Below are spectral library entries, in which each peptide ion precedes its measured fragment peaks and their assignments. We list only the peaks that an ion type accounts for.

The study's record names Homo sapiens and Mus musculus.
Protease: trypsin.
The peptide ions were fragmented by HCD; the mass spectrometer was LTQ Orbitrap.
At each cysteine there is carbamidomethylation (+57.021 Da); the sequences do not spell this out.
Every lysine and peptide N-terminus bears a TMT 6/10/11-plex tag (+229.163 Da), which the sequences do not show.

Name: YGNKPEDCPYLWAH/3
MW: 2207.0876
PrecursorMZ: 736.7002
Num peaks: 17
110.071 51 imm H
156.077 100 y1
159.091 33 imm W
209.103 11 y2-H2O
227.113 24 y2
230.170 91 tag ion
342.129 8 PED internal
393.233 6 b1
461.281 33 b4^2
574.328 10 b6^2
631.841 65 b7^2
711.856 33 b8^2
712.358 36 b8^2 iso1
760.382 10 b9^2
760.884 15 b9^2 iso1
841.913 16 b10^2
842.416 25 b10^2 iso1
Certainty: secure

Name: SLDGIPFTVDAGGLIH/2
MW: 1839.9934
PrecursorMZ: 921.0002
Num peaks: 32
110.071 24 imm H
156.077 83 y1
217.133 8 PF-CO internal
230.170 15 tag ion
245.128 9 PF internal
251.150 5 y2-H2O
269.160 16 y2
289.207 3 a1
299.171 3 AGGL internal
301.114 4 DAGG internal
316.150 3 TVD internal
317.202 12 b1
328.165 17 PFT-H2O internal
346.176 11 PFT internal
402.291 4 a2
430.286 7 b2
496.287 3 y5
545.312 45 b3
560.271 13 PFTVD internal
567.324 3 y6
602.334 69 b4
687.423 56 a5
697.407 4 b5-H2O
715.417 100 b5
812.471 4 b6
931.543 3 a7
959.538 11 b7
1042.575 9 b8-H2O
1060.586 7 b8
1126.586 3 y11
1274.679 6 b10
1459.758 5 b13
Certainty: secure

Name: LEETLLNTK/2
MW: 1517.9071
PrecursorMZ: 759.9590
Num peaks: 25
230.170 100 tag ion
315.259 17 a1
343.254 19 b1
376.275 25 y1
444.301 8 a2
472.296 21 b2
477.322 14 y2
573.344 9 a3
591.365 22 y3
601.339 27 b3
674.390 8 a4
684.375 6 b4-H2O
702.386 37 b4
704.449 19 y4
750.953 5 precursor-H2O^2
751.446 6 precursor-NH3^2
787.475 11 a5
797.459 8 b5-H2O
815.469 33 b5
817.533 8 y5
918.580 10 y6
928.554 20 b6
1042.596 11 b7
1047.622 7 y7
1176.664 10 y8
Certainty: secure

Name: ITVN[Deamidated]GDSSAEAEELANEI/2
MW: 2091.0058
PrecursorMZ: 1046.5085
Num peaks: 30
173.092 15 AE-CO internal
186.087 16 AN internal
201.086 52 AE internal
216.097 18 NE-CO internal
226.082 17 NE-H2O internal
230.170 54 tag ion
241.081 18 EE-H2O internal
243.133 23 y2-H2O
244.092 25 NE internal
259.092 22 EE internal
315.259 22 a1
330.129 15 EAE internal
343.254 42 b1
444.302 41 b2
543.370 51 b3
658.397 96 b4
715.418 21 b5
830.445 100 b6
899.465 23 b7-H2O
917.477 47 b7
976.513 16 a8
986.498 67 b8-H2O
1004.508 58 b8
1057.535 19 b9-H2O
1075.545 54 b9
1176.592 18 a10
1204.588 74 b10
1275.623 29 b11
1404.665 23 b12
1533.706 16 b13
Certainty: secure